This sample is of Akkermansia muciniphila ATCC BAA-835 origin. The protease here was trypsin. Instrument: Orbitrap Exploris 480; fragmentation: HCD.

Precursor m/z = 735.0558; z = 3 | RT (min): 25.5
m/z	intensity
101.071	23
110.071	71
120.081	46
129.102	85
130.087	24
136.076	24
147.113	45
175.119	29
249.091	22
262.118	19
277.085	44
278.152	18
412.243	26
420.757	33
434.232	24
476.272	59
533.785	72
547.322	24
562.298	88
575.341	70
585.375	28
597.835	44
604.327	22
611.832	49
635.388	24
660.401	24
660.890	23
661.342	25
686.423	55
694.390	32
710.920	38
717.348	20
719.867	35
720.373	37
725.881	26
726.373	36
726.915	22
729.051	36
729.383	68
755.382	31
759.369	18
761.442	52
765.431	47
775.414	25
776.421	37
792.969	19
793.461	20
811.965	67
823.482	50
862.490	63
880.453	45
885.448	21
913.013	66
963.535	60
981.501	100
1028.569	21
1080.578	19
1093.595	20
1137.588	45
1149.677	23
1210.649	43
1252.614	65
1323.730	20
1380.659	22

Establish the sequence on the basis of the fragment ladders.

With m/z 735.0558 and charge 3+, the precursor has a neutral mass of 2202.146 Da.

y ladder, read from the C-terminal end, beginning with water plus a proton (19.018):
y1 175.119: +156.101 = R
y? 434.232: +259.113 = a gap, perhaps C + R, or M + Q
y? 547.322: +113.090 = L/I
y? 694.390: +147.068 = F
y? 765.431: +71.041 = A
y? 880.453: +115.022 = D
y? 981.501: +101.048 = T
y? 1080.578: +99.077 = V
y? 1137.588: +57.010 = G
y? 1252.614: +115.026 = D
y? 1380.659: +128.045 = Q
Remaining mass between the last y ion and MH+: 822.49 = residues left unassigned

b series, N-terminal end first, starting from the mass of a proton (1.007):
b? 585.375: +584.368 = residues left unassigned
b? 686.423: +101.048 = T
b? 823.482: +137.059 = H

Sequence with mass gaps: <gap 584.368>THQDGVTDAFL<gap 259.113>R. L = Leu or Ile.

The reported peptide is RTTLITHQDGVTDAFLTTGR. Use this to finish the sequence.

Gap 584.368 -> RTTLI (584.365)
Gap 259.113 -> TTG (259.117)
Peptide mass: 2202.139 Da (calculated).

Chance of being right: 99%
Labelled peaks:
175.12,y1
434.23,y4
547.32,y5
694.39,y6
765.43,y7
880.45,y8
981.50,y9
1080.58,y10
1137.59,y11
1252.61,y12
1380.66,y13
759.37,y14 2+
585.38,b5
686.42,b6
823.48,b7
412.24,b7 2+
476.27,b8 2+
533.79,b9 2+
562.30,b10 2+
611.83,b11 2+
719.87,b13 2+
755.38,b14 2+
885.45,b16 2+
729.05,parent-H2O 3+
729.38,parent-NH3 3+
101.07,imm Q
110.07,imm H
120.08,imm F
720.37,b13 2+ M+1